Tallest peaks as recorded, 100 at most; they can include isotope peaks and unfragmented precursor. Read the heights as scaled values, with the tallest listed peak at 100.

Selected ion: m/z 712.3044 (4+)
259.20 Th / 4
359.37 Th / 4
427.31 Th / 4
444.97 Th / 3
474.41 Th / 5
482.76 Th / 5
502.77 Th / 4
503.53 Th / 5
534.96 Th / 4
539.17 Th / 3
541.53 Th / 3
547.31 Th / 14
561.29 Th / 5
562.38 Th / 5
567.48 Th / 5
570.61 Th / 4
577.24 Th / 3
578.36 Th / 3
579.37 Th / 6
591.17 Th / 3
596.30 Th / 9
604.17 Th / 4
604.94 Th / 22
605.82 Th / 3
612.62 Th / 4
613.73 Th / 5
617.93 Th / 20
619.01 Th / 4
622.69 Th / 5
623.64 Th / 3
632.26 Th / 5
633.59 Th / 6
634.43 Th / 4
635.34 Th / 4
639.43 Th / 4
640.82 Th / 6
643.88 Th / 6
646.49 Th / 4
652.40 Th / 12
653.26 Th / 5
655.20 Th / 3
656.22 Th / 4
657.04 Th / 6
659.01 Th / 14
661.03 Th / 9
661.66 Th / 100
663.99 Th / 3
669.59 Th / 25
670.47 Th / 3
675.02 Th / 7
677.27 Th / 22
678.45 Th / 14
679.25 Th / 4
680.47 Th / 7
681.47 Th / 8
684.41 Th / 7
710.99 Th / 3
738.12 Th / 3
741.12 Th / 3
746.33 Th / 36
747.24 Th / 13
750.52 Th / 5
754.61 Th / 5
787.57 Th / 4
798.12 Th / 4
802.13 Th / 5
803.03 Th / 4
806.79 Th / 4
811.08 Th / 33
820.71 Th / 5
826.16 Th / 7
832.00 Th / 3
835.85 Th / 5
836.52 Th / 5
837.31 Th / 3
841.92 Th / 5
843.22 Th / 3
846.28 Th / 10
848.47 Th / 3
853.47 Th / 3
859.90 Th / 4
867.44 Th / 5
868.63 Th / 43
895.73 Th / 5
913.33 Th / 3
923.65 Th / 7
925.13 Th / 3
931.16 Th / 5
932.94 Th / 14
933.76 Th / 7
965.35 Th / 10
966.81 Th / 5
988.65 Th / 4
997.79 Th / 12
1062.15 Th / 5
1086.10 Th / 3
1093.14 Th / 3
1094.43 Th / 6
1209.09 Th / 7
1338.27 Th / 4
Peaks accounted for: 681.47 (y5) | 867.44 (y6) | 617.93 (y9^2+) | 661.66 (y10^2+) | 746.33 (y12^2+) | 811.08 (y13^2+) | 868.63 (y14^2+) | 932.94 (y15^2+) | 997.79 (y16^2+) | 853.47 (b7) | 965.35 (b8-NH3) | 547.31 (b9-H2O^2+) | 604.94 (b10-H2O^2+)
Ranking:
- QSHQNEEEEDEAVSTEHWH[+57.0215]QSPR (more likely than not, 80%)

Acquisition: In terms of species, the sample is from Mus musculus. The peptides come from proteins digested with trypsin. The instrument in this experiment was LTQ Orbitrap Discovery; ions were fragmented by CID. Fragment masses are of low resolution, good to about 0.5 m/z.